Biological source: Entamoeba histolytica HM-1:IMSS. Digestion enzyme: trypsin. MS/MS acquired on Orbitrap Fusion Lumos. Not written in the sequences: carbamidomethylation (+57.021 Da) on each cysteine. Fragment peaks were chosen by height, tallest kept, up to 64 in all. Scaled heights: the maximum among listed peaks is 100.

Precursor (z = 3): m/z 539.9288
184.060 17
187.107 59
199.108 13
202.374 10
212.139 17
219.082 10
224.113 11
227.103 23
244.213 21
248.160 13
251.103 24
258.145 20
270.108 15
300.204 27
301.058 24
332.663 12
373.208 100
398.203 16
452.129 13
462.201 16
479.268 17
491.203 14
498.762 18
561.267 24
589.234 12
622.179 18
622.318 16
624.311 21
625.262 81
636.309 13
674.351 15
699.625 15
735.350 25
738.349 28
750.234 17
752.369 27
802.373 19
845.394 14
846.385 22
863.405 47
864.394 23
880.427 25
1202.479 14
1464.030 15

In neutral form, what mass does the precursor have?
By the relation M = (m/z − 1.00728) × 3, M is 1616.765 Da.

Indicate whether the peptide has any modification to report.
Yes, record oxidation on M2.

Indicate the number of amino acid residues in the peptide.
13 residues long.

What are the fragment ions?
373.21 → y3 +PEK
187.11 → y3²⁺
624.31 → y5 +NH
752.37 → y6 +Q
880.43 → y7 +Q
636.31 → y10²⁺ +DYL
462.20 → b4
625.26 → b5 +Y
738.35 → b6 +L
258.15 → y2-H2O
863.41 → y7-NH3
212.14 → b2-CH4SO
398.20 → b4-CH4SO
561.27 → b5-CH4SO
674.35 → b6-CH4SO
199.11 → int(PE-CO)
219.08 → int(M(ox)A)
227.10 → int(PE)

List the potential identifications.
KM(ox)ADYLQQNHPEK
Certainty: 99%

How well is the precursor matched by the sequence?
With a calculated m/z of 539.9278, the error comes to +1.8 ppm.

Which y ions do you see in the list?
y3, y5, y6, y7 and y10.